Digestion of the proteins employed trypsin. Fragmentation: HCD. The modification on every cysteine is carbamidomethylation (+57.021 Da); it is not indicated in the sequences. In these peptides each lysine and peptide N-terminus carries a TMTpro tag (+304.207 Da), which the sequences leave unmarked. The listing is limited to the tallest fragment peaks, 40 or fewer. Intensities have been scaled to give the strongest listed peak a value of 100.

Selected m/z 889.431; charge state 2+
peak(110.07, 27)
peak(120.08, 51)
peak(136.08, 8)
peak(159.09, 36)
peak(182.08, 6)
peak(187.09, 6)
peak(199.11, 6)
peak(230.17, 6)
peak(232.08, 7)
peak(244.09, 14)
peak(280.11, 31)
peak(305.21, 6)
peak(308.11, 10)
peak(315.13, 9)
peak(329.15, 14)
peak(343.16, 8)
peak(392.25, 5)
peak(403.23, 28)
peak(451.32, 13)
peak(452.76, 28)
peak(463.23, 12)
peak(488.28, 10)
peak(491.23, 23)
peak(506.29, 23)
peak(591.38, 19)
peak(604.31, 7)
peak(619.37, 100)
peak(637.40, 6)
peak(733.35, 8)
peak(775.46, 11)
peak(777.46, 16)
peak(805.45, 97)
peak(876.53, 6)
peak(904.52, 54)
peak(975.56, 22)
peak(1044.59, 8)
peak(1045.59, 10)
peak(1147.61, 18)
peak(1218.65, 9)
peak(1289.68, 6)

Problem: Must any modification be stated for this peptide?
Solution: No, none.

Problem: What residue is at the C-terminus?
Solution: The residue is tyrosine (Y).

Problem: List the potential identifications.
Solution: SNIWVAGDAACFY - firm

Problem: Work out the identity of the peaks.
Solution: 120.08 = imm(F) | 136.08 = imm(Y) | 159.09 = imm(W) | 182.08 = y1 | 232.08 = int(AC) | 244.09 = int(AGD) | 280.11 = int(CF-CO) | 305.21 = intact tag | 308.11 = int(CF) | 315.13 = int(AGDA) | 329.15 = y2 | 343.16 = int(VAGD) | 392.25 = b1 | 488.28 = b2-H2O | 506.29 = b2 | 591.38 = a3 | 619.37 = b3 | 777.46 = a4 | 805.45 = b4 | 876.53 = a5 | 904.52 = b5 | 975.56 = b6 | 1147.61 = b8 | 1218.65 = b9 | 1289.68 = b10

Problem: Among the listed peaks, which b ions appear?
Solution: b1, b2, b3, b4, b5, b6, b8, b9 and b10.